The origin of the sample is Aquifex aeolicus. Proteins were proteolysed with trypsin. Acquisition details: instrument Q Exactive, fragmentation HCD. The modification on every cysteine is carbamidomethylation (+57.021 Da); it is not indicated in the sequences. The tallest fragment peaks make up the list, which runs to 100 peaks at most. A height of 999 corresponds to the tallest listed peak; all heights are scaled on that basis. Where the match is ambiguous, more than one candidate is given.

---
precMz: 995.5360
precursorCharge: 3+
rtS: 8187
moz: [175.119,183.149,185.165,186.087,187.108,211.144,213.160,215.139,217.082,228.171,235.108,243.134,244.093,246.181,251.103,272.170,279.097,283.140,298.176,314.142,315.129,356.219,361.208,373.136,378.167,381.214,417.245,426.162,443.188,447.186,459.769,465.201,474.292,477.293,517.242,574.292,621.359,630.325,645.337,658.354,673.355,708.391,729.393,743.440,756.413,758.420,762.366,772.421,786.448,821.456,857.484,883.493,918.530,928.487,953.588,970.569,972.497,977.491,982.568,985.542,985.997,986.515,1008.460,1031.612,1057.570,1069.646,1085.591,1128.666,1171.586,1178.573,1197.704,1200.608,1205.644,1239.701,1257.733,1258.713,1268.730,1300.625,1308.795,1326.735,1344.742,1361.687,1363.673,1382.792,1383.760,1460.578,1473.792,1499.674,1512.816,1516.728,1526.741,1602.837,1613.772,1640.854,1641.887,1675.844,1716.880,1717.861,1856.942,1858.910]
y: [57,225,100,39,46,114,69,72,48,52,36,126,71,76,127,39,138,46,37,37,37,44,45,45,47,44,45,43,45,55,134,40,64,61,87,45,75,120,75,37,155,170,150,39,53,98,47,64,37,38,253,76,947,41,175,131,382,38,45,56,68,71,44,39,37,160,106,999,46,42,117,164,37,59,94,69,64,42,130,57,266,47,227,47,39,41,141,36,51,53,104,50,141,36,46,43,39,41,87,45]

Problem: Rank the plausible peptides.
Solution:
1. LVKPGQYALVQANEESEPIPLSFLDVK [0.99]

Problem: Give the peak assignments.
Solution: y2 +VK (246.181), y3 +D (361.208), y4 +L (474.292), y5 +F (621.359), y6 +S (708.391), y8 +PL (918.530), y8^2+ (459.769), y9 +I (1031.612), y10 +P (1128.666), y12 +SE (1344.742), y13 +E (1473.792), y14 +E (1602.837), y15 +N (1716.880), b2 +LV (213.160), b7 (786.448), b8 +A (857.484), b9 +L (970.569), b10 +V (1069.646), b11 +Q (1197.704), b12 +A (1268.730), b13 +N (1382.792), b14^2+ +E (756.413), b15 +E (1640.854), b17 +SE (1856.942), b18^2+ +P (977.491), y2-H2O (228.171), y11-H2O (1239.701), y12-H2O (1326.735), b4-NH3^2+ (211.144), b25-NH3^2+ (1361.687), a2 (185.165), int. GQ (186.087), int. ES (217.082), int. YA (235.108), int. NE (244.093), int. PGQ (283.140), int. PLS (298.176), int. ANE (315.129), int. NEE (373.136), int. QANE (443.188), int. PGQYA (517.242), int. PGQYAL (630.325), int. PLSFLD (673.355)

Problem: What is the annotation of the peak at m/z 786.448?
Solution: Identity of m/z 786.448: b7 - the first 7 residues (LVKPGQY), charge 1+.